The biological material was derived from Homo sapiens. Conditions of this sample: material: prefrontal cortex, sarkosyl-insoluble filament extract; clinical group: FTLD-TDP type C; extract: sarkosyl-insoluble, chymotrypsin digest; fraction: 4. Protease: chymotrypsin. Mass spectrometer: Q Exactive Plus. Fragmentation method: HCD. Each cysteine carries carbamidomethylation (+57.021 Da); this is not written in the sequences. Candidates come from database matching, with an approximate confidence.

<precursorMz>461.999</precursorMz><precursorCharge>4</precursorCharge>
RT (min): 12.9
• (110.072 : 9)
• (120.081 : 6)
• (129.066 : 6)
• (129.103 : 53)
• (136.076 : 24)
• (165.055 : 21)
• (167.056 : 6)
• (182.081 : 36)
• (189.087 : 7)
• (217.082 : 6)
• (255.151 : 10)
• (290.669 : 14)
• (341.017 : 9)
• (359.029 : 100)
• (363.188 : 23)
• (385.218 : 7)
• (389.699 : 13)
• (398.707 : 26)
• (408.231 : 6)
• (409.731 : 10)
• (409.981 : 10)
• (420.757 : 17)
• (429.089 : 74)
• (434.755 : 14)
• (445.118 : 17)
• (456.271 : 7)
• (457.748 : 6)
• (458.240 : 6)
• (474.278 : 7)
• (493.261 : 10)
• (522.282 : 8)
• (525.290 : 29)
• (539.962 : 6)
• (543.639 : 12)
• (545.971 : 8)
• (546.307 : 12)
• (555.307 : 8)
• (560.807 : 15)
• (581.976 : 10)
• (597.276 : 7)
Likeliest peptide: TN(+0.98)SRHKAPSARTAKGVY
Certainty: 85%
Monoisotopic mass: 1843.9653 Da
Matched intensity: 35%
Source protein: KH domain-containing, RNA-binding, signal transduction-associated protein 3 (KHDRBS3, O75525)
Residues: 322-338
Organism: Homo sapiens
Neutral mass: 1843.967 Da
Order not shown by the fragments: S3-H5, P8-G15
Interpreted peaks:
182.081,y(1)
525.290,y(10) 2+
560.807,y(11) 2+
543.639,y(15) 3+
581.976,y(16) 3+
217.082,b(2)
597.276,b(5)
363.188,b(6) 2+
398.707,b(7) 2+
522.282,b(15) 3+
555.307,b(16) 3+
389.699,b(7)-H2O 2+
189.087,a(2)
457.748,prec-NH3 4+
110.072,Imm-H
136.076,Imm-Y